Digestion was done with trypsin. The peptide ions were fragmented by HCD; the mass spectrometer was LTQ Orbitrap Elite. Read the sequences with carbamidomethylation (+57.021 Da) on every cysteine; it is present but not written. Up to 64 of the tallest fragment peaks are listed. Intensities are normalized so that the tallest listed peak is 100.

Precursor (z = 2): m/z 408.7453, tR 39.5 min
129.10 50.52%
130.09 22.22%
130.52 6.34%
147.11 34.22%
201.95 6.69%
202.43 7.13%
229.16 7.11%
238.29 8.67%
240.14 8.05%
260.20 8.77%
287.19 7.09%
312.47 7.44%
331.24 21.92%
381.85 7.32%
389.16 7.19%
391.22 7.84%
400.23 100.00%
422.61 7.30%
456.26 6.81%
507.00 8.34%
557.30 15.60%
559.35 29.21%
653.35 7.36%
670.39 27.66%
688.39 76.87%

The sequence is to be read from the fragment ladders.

Precursor record: m/z 408.7453 | charge 2+ | neutral mass 815.476 Da.

The y series goes from the C-terminus, and its starting value is water plus a proton (19.018):
y1 147.11: +128.09 = K
y2 260.20: +113.09 = L/I
y3 331.24: +71.04 = A
y5 559.35: +228.11 = a mass that would fit D + L/I, or E + V, or M + P
y6 688.39: +129.04 = E
What is left from the last y ion to MH+: 128.09 = K

Reading the b ions from the N-terminus, with a proton (1.007) as the start:
b? 557.30: +556.29 = an open gap
b? 670.39: +113.09 = L/I
MH+ - H2O - last b ion: 128.08 = K

Combined: KE[228.11]ALK. These steps give only the mass of each gap. L stands for leucine or isoleucine, which have the same mass.

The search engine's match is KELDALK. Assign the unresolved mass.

- LD: calculated 228.111, observed 228.11
Peptide mass: 815.475 Da (calculated).

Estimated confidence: 95%
Annotated peaks: 129.10 -> y1-H2O, 130.09 -> y1-NH3, 147.11 -> y1, 240.14 -> b2-H2O, 260.20 -> y2, 331.24 -> y3, 400.23 -> p-NH3++, 557.30 -> b5, 559.35 -> y5, 653.35 -> b6-NH3, 670.39 -> b6, 688.39 -> y6